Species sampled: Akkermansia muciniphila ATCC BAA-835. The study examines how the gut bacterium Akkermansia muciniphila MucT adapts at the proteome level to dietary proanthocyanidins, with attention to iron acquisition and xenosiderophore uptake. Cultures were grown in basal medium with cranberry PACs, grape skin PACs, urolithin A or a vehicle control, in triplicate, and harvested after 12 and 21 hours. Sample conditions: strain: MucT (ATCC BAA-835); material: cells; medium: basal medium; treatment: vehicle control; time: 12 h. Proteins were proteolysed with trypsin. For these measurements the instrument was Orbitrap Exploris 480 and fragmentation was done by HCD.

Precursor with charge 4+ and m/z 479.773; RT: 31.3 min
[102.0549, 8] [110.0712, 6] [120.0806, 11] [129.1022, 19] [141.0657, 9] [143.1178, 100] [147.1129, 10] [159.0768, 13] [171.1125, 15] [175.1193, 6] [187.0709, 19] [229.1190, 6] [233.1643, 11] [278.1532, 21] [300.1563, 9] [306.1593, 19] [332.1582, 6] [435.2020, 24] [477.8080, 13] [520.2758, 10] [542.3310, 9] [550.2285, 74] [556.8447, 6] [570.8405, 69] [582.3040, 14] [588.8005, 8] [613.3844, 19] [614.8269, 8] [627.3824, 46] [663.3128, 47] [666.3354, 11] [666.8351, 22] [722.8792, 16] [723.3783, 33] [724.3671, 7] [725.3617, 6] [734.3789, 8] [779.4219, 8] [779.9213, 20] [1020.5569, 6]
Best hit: RLKTKLDVEGILDEMR
Confidence: 99%
Modifications: none; Chemical formula: C82H146N24O26S; Calculated monoisotopic mass: 1915.0561 Da; Share of listed intensity explained: 62%; Bond coverage: 8 of 15; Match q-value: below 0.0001; Organism: Akkermansia muciniphila; Precursor neutral mass: 1915.063 Da; Residues whose order the peaks leave open: R1-V8
Peaks accounted for:
175.1193,y1
306.1593,y2
435.2020,y3
550.2285,y4
663.3128,y5
332.1582,y5^2
477.8080,b8^2
542.3310,b9^2
570.8405,b10^2
627.3824,b11^2
143.1178,int. GI-28
159.0768,int. EG-28
171.1125,int. GI
187.0709,int. EG
229.1190,int. LD
300.1563,int. EGI
102.0549,E immonium